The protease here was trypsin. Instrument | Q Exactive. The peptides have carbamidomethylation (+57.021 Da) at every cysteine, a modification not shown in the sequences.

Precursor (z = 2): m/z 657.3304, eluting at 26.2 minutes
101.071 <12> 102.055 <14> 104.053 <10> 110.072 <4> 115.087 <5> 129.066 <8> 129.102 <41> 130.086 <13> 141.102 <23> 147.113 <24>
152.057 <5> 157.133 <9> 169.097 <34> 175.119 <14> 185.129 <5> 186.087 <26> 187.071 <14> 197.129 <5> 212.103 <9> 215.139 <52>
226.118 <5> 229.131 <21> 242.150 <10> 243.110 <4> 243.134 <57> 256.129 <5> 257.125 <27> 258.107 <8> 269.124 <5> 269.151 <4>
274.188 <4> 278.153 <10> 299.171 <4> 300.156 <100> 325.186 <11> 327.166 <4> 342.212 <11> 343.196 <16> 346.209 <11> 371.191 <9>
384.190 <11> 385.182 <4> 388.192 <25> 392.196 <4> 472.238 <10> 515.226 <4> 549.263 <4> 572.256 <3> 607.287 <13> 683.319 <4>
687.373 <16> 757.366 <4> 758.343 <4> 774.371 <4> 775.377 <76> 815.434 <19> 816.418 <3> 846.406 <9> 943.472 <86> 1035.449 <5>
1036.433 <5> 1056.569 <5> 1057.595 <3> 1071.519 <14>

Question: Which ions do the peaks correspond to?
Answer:
| m/z | ion |
|---|---|
| 147.113 | y(1) |
| 392.196 | y(3) |
| 607.287 | y(5) |
| 775.377 | y(7) |
| 388.192 | y(7)++ |
| 943.472 | y(9) |
| 472.238 | y(9)++ |
| 1071.519 | y(11) |
| 243.134 | b(2) |
| 300.156 | b(3) |
| 371.191 | b(4) |
| 129.102 | y(1)-H2O |
| 130.086 | y(1)-NH3 |
| 757.366 | y(7)-H2O |
| 758.343 | y(7)-NH3 |
| 215.139 | a(2) |
| 343.196 | a(4) |
| 141.102 | int(AP-CO) |
| 169.097 | int(AP) |
| 187.071 | int(EG) |
| 226.118 | int(GAP) |
| 256.129 | int(PAS) |
| 258.107 | int(EGA) |
| 327.166 | int(APAS) |
| 384.190 | int(PASQ) |
| 515.226 | int(PASQM) |
| 101.071 | Q immonium |
| 102.055 | E immonium |
| 104.053 | M immonium |

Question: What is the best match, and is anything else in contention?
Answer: IEGAPAPASQMNK
Probability: 98%
Looks chimeric with: AGGALGAGAGGGGIAQK (2+), giving b(2) 129.066, b(3) 186.087, b(4) 257.125, y(3) 346.209, y(10) 815.434